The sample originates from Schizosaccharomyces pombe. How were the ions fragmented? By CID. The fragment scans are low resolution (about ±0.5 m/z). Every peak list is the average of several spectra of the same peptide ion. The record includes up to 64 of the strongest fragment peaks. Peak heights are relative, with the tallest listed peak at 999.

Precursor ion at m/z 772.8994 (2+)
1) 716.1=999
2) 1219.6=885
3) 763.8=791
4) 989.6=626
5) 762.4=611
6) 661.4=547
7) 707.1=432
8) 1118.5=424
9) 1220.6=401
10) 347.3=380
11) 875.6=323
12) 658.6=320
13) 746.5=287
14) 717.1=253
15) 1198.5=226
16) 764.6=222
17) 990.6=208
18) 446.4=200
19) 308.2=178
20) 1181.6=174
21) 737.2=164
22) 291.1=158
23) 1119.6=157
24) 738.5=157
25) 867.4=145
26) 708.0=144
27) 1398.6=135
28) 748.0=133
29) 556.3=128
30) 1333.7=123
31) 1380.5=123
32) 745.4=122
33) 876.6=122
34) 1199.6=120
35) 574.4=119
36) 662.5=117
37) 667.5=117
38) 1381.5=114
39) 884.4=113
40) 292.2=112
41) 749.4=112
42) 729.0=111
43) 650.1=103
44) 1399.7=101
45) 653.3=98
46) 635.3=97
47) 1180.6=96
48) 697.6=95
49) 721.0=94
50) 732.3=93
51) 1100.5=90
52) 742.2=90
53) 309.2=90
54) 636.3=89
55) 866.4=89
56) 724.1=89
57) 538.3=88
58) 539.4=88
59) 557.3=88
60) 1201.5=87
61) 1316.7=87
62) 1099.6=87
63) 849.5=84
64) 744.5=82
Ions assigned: 716.1 = y13^2 | 1219.6 = y11 | 763.8 = p-18^2 | 989.6 = y9 | 762.4 = y7 | 661.4 = y6 | 707.1 = y13-18^2 | 1118.5 = y10 | 1220.6 = y11 13C | 347.3 = y3 | 875.6 = y8 | 658.6 = y12-18^2 | 1198.5 = b11 | 990.6 = y9 13C | 446.4 = y4 | 308.2 = b3-18 | 1181.6 = b11-17 | 1119.6 = y10 13C | 867.4 = b8-17 | 1398.6 = b13 | 556.3 = b5 | 1333.7 = y12 | 745.4 = y7-17 | 876.6 = y8 13C | 1199.6 = b11 13C | 574.4 = y5 | 662.5 = y6 13C | 667.5 = y12^2 | 884.4 = b8 | 1399.7 = b13 13C | 653.3 = b6-17 | 1180.6 = b11-18 | 866.4 = b8-18 | 538.3 = b5-18 | 1316.7 = y12-17 | 1099.6 = b10 | 744.5 = y7-18
Proposed peptide: NPNTENLTSQVSIK, probability 0.99
Share of listed intensity explained: 75% | Protein match: Multifunctional protein ura1 (ura1, Q09794) | Location: 229-242 | Species: Schizosaccharomyces pombe